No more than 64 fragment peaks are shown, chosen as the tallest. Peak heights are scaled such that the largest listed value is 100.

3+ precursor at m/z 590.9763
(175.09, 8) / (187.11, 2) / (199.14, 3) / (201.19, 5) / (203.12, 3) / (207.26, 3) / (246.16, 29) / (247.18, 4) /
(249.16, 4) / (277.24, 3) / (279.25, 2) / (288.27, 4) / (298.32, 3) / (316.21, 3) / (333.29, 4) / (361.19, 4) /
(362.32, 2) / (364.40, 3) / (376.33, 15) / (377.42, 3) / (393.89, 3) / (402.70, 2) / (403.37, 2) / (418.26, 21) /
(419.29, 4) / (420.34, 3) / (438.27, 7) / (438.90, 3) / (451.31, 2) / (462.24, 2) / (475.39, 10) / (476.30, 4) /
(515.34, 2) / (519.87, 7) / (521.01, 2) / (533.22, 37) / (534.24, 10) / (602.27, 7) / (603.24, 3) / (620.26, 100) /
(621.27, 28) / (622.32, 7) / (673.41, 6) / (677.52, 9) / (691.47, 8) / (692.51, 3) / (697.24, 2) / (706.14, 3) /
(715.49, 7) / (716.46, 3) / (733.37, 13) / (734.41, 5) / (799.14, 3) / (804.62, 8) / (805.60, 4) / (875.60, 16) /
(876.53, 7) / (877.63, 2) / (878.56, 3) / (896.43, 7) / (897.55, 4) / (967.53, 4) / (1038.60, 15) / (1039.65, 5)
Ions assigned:
| m/z | ion |
|---|---|
| 175.09 | y1 |
| 246.16 | y2 |
| 361.19 | y3 |
| 418.26 | y4 |
| 533.22 | y5 |
| 620.26 | y6 |
| 733.37 | y7 |
| 896.43 | y8 |
| 967.53 | y9 |
| 376.33 | b1 |
| 691.47 | b4 |
| 804.62 | b5 |
| 875.60 | b6 |
| 1038.60 | b7 |
| 519.87 | b7++ |
| 677.52 | b10++ |
| 515.34 | y5-H2O |
| 602.27 | y6-H2O |
| 673.41 | b4-H2O |
| 475.39 | b2 or y9-H2O++ |
| 377.42 | b1 13C |
| 419.29 | y4 13C |
| 534.24 | y5 13C |
| 621.27 | y6 13C |
| 692.51 | b4 13C |
| 734.41 | y7 13C |
| 805.60 | b5 13C |
| 876.53 | b6 13C |
| 897.55 | y8 13C |
| 1039.65 | b7 13C |
Candidate sequences:
#1 [+304.2054]-AVDTLAYLSDGDAR (99%)
Molecular formula: C69[13C]7H123N20[15N]O27
Explained intensity: 78%
Backbone bonds with an ion: 11 of 13
Protein match: ATPase WRNIP1 (Wrnip1, Q8CG07)
Observed mass: 1769.907 Da

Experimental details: The sample comes from Rattus rattus. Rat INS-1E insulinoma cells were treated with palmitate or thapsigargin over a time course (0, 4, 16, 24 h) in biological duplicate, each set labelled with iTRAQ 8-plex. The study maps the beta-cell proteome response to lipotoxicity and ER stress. Recorded for this sample: material: INS-1E insulinoma cells; strain: INS-1E. enzyme=trypsin. Fragmentation by CID; spectra measured on LTQ Orbitrap Velos. Fragment masses are of low resolution, good to about 0.5 m/z.